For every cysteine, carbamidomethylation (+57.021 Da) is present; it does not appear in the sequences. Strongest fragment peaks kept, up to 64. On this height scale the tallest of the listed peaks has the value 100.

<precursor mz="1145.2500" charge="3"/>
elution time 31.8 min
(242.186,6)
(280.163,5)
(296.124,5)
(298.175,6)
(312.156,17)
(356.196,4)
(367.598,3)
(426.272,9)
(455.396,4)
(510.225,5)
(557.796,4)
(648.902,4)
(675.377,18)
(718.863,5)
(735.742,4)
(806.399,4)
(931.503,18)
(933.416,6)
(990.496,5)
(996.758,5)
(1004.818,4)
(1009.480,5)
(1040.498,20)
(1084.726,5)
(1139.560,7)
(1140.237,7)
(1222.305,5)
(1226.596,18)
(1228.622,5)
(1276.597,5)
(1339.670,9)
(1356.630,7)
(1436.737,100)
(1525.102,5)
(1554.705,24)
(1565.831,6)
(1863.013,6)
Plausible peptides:
  QSPVDIDTHTAKYDPSLKPLSVSYDQATSLR at M+1 0.60
  another sequence or form 0.40
Measured neutral mass: 3432.728 Da (M+1 peak)
Peak annotations: internal LK 242.19, internal PSL-H2O 280.16, b3-NH3 296.12, internal PSL 298.18, internal PVD 312.16, internal PSLK 426.27, b5-NH3 510.23, y6 675.38, y13^2+ 718.86, y17^2+ 931.50, b18-NH3^2+ 990.50, y9 1040.50, y10 1139.56, y11 1226.60, b12-NH3 1276.60, y12 1339.67, y13 1436.74, b14-NH3 1554.71

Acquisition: Sample origin: Homo sapiens. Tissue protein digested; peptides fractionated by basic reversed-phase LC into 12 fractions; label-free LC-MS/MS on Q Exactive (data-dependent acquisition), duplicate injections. Sample conditions: material: lung tissue; clinical group: lung squamous cell carcinoma tumor; method: label-free LC-MS/MS, Q Exactive, basic reversed-phase fractionation; fraction: bRPLC fraction 12. Peptides were produced with trypsin as the protease. How were the ions fragmented? By HCD.